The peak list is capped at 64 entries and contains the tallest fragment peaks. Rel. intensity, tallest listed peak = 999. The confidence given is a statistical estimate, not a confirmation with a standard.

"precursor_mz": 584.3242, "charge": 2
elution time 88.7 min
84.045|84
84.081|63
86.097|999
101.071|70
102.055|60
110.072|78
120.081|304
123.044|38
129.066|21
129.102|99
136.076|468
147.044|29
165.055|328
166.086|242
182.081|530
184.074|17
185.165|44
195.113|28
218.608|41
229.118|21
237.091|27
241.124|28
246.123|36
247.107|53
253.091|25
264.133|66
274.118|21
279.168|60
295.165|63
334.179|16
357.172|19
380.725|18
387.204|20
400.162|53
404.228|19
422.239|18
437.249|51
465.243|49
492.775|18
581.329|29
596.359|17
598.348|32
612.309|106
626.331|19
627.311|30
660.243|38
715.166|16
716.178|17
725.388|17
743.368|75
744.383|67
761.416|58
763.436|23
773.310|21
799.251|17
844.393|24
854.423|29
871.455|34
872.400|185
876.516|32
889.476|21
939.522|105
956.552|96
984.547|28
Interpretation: QYLKVEQLF
Probability correct: 0.99
Monoisotopic mass: 1166.6336 Da; Intensity explained: 51%; Bonds covered: 5 of 8; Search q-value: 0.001; Source protein: Activated CDC42 kinase 1 (TNK2, Q07912); Position in protein: 991-999; Observed mass: 1166.634 Da
Fragment matches:
86.097	Imm-L/I
136.076	Imm-Y
120.081	Imm-F
166.086	y1
84.045	Imm-E-H2O
101.071	a1
744.383	b6-NH3
264.133	a2
84.081	Imm-K-NH3
279.168	y2
102.055	Imm-E
761.416	b6
871.455	b7-H2O
876.516	y7
984.547	b8-H2O
763.436	y6
229.118	internal VE
274.118	b2-H2O
889.476	b7
387.204	b3-H2O
492.775	b8-H2O 2+

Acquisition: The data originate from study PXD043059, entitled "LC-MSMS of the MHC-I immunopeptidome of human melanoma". Organism: Homo sapiens. Which protease was used? None; the peptides were measured undigested. Instrument used: orbitrap.